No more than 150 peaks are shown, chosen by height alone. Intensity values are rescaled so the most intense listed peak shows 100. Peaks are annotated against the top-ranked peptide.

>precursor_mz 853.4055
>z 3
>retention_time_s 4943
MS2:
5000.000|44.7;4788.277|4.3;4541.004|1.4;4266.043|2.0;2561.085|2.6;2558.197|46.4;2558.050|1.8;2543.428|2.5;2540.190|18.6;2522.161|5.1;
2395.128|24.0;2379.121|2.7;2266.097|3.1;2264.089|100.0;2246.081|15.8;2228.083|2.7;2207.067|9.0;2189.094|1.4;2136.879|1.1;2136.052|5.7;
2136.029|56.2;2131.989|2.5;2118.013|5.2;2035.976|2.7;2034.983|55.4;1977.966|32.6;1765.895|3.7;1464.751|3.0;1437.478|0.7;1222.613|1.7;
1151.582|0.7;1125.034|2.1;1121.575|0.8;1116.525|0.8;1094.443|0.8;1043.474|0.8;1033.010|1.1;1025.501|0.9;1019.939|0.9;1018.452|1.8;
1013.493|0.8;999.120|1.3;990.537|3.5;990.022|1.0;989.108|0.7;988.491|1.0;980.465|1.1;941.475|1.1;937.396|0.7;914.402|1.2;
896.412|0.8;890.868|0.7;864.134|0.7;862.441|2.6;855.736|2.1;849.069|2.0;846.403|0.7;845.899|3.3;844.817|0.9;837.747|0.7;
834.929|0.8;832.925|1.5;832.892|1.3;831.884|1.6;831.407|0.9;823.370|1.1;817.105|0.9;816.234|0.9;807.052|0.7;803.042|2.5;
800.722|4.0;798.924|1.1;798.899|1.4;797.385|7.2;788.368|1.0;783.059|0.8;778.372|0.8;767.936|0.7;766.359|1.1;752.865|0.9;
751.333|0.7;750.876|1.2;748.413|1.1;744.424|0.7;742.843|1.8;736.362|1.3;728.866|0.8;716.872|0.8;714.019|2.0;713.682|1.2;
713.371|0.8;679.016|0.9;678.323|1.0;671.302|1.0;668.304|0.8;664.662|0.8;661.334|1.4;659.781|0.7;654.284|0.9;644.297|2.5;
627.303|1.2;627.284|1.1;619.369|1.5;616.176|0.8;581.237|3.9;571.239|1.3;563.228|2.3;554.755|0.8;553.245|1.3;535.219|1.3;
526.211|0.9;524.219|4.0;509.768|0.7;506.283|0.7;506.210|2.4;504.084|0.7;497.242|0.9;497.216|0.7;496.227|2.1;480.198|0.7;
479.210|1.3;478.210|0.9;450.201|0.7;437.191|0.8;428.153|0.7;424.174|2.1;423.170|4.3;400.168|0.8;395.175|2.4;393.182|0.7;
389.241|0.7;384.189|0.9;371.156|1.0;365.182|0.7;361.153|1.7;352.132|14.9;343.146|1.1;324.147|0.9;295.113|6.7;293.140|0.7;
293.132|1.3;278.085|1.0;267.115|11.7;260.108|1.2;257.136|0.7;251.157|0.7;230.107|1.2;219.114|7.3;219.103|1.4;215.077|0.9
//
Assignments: 506.283 -> y4, 619.369 -> y5, 748.413 -> y6, 862.441 -> y7, 990.537 -> y8, 1464.751 -> y12, 832.925 -> y14++, 1765.895 -> y15, 1977.966 -> y17, 2034.983 -> y18, 2136.029 -> y19, 2207.067 -> y20, 736.362 -> y20+++, 2264.089 -> y21, 2395.128 -> y22, 295.113 -> b2, 352.132 -> b3, 423.170 -> b4, 524.219 -> b5, 581.237 -> b6, 1094.443 -> b11, 980.465 -> y17-H2O++, 2118.013 -> y19-H2O, 2189.094 -> y20-H2O, 2246.081 -> y21-H2O, 506.210 -> b5-H2O, 563.228 -> b6-H2O, 1018.452 -> b19-NH3++, 267.115 -> a2, 395.175 -> a4, 553.245 -> a6, 2558.197 -> precursor, 260.108 -> internal MGA, 361.153 -> internal MGAT, 371.156 -> internal TGPD, 424.174 -> b4 13C, 2035.976 -> y18 13C
Peptide candidates:
1. YMGATGPDTAEMETIKNELMVTR: 0.65
2. FM[Oxidation]GATGPDTAEMETIKNELMVTR: 0.35
More than one peptide fits the precursor and some of the fragments.
Observed mass: 2557.195 Da

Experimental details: Sample from Adineta vaga. Sample details: material: whole animal soluble protein extract. Proteolytic enzyme: trypsin. Measured on timsTOF Pro.